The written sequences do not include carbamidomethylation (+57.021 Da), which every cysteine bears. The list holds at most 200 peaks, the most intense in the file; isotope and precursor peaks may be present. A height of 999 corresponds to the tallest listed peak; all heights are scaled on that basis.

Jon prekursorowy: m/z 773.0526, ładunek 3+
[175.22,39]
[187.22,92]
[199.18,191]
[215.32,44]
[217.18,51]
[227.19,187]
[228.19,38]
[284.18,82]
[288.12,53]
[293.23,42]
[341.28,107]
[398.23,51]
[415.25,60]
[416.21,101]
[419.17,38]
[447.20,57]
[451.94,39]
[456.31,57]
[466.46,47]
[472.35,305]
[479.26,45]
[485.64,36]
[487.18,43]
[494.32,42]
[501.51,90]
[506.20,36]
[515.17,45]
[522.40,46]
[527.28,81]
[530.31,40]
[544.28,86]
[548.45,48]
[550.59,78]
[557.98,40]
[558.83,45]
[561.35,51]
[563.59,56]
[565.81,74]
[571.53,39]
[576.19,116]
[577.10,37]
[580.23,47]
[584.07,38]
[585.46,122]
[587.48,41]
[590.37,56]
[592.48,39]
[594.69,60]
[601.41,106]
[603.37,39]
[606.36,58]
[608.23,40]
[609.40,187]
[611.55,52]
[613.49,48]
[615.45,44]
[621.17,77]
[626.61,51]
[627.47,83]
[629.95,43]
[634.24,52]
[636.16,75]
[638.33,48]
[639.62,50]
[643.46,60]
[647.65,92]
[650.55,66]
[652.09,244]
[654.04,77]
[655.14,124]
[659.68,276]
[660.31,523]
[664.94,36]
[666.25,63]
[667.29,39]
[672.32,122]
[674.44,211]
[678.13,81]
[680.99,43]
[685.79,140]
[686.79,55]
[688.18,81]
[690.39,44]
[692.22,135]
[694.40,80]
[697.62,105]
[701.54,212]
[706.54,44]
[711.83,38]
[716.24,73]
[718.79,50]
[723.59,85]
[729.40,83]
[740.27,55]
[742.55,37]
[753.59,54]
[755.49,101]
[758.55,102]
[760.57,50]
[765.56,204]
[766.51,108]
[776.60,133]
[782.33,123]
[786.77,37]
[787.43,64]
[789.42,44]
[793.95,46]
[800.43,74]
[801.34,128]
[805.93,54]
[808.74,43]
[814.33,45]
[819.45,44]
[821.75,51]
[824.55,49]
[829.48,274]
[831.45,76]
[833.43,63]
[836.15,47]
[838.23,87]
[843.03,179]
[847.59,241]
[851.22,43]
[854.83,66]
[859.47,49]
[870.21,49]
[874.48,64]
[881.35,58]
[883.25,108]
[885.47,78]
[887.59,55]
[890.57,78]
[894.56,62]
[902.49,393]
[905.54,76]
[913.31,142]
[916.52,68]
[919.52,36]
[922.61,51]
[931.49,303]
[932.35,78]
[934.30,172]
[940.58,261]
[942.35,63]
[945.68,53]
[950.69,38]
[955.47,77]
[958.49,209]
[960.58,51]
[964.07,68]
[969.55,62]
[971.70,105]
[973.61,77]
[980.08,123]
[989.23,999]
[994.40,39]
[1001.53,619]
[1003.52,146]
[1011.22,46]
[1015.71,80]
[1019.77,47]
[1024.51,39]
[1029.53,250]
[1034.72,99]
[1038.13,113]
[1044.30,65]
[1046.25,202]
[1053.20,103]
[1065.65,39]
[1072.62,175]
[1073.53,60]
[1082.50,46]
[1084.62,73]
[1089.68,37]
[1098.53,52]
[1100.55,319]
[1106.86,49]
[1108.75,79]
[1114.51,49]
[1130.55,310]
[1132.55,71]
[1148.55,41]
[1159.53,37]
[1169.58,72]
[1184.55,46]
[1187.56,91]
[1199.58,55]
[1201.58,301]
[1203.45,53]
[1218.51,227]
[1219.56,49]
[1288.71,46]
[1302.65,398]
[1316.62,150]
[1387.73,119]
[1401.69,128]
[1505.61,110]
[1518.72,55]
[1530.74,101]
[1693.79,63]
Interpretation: LLNPGEYEVTATAEGYHPVTR (99%)
Mods: none | Formula: C103H157N27O34 | Intensity explained: 34% | Bonds covered: 15 of 20 | Organism: Pogona vitticeps | Precursor neutral mass: 2316.136 Da | Order not shown by the fragments: G5-E6, G15-Y16, P18-T20
Fragment matches: 175.22 is y1, 472.35 is y4, 609.40 is y5, 829.48 is y7, 958.49 is y8, 1029.53 is y9, 1130.55 is y10, 565.81 is y10(2+), 1201.58 is y11, 601.41 is y11(2+), 1302.65 is y12, 652.09 is y12(2+), 1401.69 is y13, 701.54 is y13(2+), 1530.74 is y14, 1693.79 is y15, 847.59 is y15(2+), 940.58 is y17(2+), 627.47 is y17(3+), 989.23 is y18(2+), 659.68 is y18(3+), 1046.25 is y19(2+), 227.19 is b2, 341.28 is b3, 787.43 is b7, 916.52 is b8, 1187.56 is b11, 1288.71 is b12, 931.49 is y17-H2O(2+), 980.08 is y18-H2O(2+), 606.36 is b6-H2O, 585.46 is b11-H2O(2+), 199.18 is a2

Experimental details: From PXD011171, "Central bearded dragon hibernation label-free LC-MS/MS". The sample was prepared from Pogona vitticeps. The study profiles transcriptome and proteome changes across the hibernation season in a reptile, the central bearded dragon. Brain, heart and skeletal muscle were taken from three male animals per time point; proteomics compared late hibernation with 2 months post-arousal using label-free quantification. The digest was prepared with trypsin. Spectra were acquired on Orbitrap Fusion Lumos. Low-resolution MS/MS; allow 0.5 m/z on fragment masses.